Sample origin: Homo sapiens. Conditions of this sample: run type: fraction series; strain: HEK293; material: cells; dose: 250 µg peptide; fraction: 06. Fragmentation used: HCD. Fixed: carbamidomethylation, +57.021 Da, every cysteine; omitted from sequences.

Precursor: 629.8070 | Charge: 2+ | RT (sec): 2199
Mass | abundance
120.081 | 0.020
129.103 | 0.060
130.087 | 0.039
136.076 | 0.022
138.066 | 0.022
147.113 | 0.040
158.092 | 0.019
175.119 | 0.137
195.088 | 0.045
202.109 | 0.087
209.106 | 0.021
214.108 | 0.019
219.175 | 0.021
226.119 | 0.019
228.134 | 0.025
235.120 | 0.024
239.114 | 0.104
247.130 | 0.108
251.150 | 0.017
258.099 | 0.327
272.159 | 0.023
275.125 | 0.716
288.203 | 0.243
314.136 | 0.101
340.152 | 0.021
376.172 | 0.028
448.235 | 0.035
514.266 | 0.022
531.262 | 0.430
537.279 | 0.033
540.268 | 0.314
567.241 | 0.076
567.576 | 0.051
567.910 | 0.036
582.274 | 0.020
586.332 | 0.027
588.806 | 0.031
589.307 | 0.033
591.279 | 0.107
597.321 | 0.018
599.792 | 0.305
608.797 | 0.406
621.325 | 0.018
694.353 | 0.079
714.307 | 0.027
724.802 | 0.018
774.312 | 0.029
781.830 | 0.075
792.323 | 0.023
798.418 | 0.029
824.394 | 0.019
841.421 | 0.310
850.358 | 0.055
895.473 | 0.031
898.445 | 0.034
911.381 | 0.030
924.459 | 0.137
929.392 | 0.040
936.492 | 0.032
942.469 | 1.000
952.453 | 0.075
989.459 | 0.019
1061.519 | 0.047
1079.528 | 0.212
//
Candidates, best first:
  (ac)-HHTFYNELR (90%)
Molecular formula: C57H79N17O16
Precursor error: +8.2 ppm
Explained intensity: 47%
Fragment annotation:
Imm-F 120.08
Imm-Y 136.08
y1-NH3 158.09
y1 175.12
internal HT 239.11
y2 288.20
y4-NH3 514.27
y8-H2O²⁺ 531.26
y8²⁺ 540.27
y5 694.35
y6-NH3 824.39
y6 841.42
y7-H2O 924.46
y7 942.47
y8-H2O 1061.52
y8 1079.53